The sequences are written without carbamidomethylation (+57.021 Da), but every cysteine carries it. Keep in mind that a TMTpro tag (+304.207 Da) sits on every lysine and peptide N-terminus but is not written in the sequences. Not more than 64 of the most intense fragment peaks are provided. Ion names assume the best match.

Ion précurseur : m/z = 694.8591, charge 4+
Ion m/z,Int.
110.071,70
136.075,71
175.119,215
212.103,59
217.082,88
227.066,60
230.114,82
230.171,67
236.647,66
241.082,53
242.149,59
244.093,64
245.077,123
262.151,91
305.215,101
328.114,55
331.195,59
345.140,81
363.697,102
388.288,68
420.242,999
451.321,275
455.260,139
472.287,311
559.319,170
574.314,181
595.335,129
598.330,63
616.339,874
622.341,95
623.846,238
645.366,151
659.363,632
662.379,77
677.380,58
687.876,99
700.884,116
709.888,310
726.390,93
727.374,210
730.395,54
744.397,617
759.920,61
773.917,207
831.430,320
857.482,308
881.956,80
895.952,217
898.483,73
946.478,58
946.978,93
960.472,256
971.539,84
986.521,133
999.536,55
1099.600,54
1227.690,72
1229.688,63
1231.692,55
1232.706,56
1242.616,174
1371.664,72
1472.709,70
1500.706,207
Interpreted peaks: 175.119 y1, 262.151 y2, 472.287 y4, 236.647 y4^2, 559.319 y5, 616.339 y6, 744.397 y7, 857.482 y8, 986.521 y9, 420.242 b1, 574.314 b3, 595.335 b9^2, 623.846 b10^2, 659.363 b11^2, 709.888 b12^2, 773.917 b13^2, 831.430 b14^2, 895.952 b15^2, 960.472 b16^2, 455.260 y4-NH3, 598.330 y6-H2O, 726.390 y7-H2O, 727.374 y7-NH3, 363.697 y7-H2O^2, 700.884 b12-H2O^2, 212.103 int. TQ-H2O, 217.082 int. DE-CO, 227.066 int. DE-H2O, 230.114 int. TQ, 242.149 int. LQ, 244.093 int. QD, 245.077 int. DE, 345.140 int. TQD, 305.215 intact tag
ID: DPGPPRPPAGATQDEELQGSPLSR (very strong)
Monoisotopic mass: 2775.4112 Da
Precursor error: -1.4 ppm
Matched intensity: 75%
Bond coverage: 16 of 23
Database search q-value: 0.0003
Protein's organism: Homo sapiens
Observed mass: 2775.407 Da

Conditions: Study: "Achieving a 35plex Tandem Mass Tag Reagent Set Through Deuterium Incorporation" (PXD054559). Sampled organism(s): Homo sapiens. Sample details: material: cells. The peptides come from proteins digested with trypsin. Fragmentation | HCD.